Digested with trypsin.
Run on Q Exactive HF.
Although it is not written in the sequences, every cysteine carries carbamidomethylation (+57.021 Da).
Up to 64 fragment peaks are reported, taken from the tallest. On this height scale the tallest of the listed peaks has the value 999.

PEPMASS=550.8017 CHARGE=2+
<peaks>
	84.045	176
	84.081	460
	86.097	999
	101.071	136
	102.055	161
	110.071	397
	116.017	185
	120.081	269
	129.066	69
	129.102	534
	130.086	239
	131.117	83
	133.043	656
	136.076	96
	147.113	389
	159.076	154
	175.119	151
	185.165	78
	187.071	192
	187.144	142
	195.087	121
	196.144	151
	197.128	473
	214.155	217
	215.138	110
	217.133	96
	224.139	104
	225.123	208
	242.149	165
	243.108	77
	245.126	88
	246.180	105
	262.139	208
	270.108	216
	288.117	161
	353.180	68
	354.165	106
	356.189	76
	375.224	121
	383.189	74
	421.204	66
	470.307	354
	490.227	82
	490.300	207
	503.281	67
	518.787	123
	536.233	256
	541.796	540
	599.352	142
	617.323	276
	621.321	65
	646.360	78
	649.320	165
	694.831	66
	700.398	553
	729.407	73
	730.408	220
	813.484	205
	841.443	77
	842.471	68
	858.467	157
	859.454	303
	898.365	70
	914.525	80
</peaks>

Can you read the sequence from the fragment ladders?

Precursor m/z 550.8017, charge 2+, neutral mass 1099.589 Da.

y ions in order from the C-terminus, measured from water plus a proton (19.018):
y1 147.113: +128.095 = K
y2 262.139: +115.026 = D
y3 375.224: +113.085 = L/I
y4 503.281: +128.057 = Q
y5 617.323: +114.042 = N
y6 730.408: +113.085 = L/I
y7 859.454: +129.046 = E
Going from the last y ion to the whole peptide (MH+): 241.14 = perhaps L/I + Q (order unknown)

Putting the steps together: (241.14 Da)ELNQLDK. This is not a full sequence. Mass does not tell L from I, so L stands for either.

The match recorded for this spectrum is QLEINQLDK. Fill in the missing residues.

Gap 241.14 -> QL (241.143)
Its calculated mass is 1099.587 Da, and the precursor gives 1099.589.

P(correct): 99%
Annotation: 86.10 (imm L/I); 541.80 (precursor-H2O(2+)); 129.10 (y1-H2O); 84.08 (imm K-NH3); 147.11 (y1); 859.45 (y7); 617.32 (y5); 130.09 (y1-NH3); 730.41 (y6); 214.16 (a2); 225.12 (b2-NH3); 262.14 (y2); 84.05 (imm E-H2O); 242.15 (b2); 102.06 (imm E); 101.07 (a1); 375.22 (y3); 354.17 (b3-NH3); 224.14 (b2-H2O); 841.44 (y7-H2O); 356.19 (int INQ); 353.18 (b3-H2O); 503.28 (y4)